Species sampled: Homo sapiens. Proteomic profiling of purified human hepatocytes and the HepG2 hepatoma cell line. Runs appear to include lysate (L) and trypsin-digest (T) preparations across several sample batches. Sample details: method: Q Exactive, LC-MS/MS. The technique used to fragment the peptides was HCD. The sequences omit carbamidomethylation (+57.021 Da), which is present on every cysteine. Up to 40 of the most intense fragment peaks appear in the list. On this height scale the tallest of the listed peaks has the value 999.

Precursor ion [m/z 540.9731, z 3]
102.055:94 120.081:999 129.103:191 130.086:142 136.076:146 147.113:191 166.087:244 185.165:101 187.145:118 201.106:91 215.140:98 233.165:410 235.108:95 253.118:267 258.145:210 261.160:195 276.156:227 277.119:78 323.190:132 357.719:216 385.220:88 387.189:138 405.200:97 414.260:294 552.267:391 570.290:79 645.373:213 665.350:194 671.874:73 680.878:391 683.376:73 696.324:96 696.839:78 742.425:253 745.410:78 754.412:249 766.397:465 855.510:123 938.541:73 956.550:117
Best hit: LFIRDPLTLFEEK
Probability correct: 0.99
PTMs: none
Monoisotopic mass: 1619.8923 Da
Mass error: +3.2 ppm
Bond coverage: 10 of 12
Measured neutral mass: 1619.897 Da
Peak assignments: 147.113 (y1) | 276.156 (y2) | 405.200 (y3) | 552.267 (y4) | 665.350 (y5) | 766.397 (y6) | 680.878 (y11^2) | 754.412 (y12^2) | 261.160 (b2) | 645.373 (b5) | 323.190 (b5^2) | 742.425 (b6) | 855.510 (b7) | 956.550 (b8) | 129.103 (y1-18) | 130.086 (y1-17) | 258.145 (y2-18) | 387.189 (y3-18) | 671.874 (y11-18^2) | 745.410 (y12-18^2) | 938.541 (b8-18) | 233.165 (a2) | 187.145 (internal-LT-28) | 215.140 (internal-LT) | 277.119 (internal-FE) | 385.220 (internal-IRD) | 102.055 (E immonium) | 120.081 (F immonium)